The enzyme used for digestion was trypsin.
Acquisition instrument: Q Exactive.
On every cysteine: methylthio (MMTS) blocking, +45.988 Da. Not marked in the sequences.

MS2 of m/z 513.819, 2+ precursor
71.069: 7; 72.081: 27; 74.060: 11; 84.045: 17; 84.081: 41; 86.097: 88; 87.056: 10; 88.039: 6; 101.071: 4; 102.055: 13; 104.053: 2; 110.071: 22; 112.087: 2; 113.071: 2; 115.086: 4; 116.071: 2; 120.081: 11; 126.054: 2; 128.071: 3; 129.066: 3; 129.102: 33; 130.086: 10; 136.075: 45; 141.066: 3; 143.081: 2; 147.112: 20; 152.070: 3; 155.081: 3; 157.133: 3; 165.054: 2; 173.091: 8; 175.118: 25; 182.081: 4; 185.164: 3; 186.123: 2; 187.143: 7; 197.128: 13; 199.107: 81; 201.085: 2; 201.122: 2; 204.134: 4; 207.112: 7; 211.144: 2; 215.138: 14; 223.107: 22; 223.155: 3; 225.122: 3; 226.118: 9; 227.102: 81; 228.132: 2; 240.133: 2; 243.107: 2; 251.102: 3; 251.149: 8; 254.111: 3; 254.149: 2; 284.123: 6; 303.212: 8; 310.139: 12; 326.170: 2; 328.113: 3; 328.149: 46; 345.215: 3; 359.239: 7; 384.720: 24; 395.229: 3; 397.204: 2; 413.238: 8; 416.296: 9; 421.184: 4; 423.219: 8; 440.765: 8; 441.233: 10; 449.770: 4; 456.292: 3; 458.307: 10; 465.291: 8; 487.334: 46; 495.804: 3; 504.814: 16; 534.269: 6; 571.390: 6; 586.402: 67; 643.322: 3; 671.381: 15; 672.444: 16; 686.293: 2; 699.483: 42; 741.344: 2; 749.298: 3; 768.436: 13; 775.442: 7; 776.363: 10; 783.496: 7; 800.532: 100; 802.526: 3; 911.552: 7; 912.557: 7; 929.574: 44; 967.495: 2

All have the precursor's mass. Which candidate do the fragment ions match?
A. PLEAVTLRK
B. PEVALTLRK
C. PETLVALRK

C - PETLVALRK.

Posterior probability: 99%
Ion assignments: {"imm. V": 72.081, "imm. T": 74.060, "imm. E-H2O": 84.045, "imm. K-NH3": 84.081, "imm. L/I": 86.097, "imm. E": 102.055, "imm. R-NH3": 112.087, "y1-H2O+": 129.102, "y1-NH3+": 130.086, "y1+": 147.112, "int TL-CO": 187.143, "int TL-H2O": 197.128, "a2+": 199.107, "int TL": 215.138, "b2+": 227.102, "y2+": 303.212, "b3-H2O+": 310.139, "b3+": 328.149, "a4+": 413.238, "y3+": 416.296, "b4-H2O+": 423.219, "b8++": 440.765, "b4+": 441.233, "y8++": 465.291, "y4+": 487.334, "precursor-H2O++": 504.814, "y5+": 586.402, "y6+": 699.483, "y7+": 800.532, "y8+": 929.574}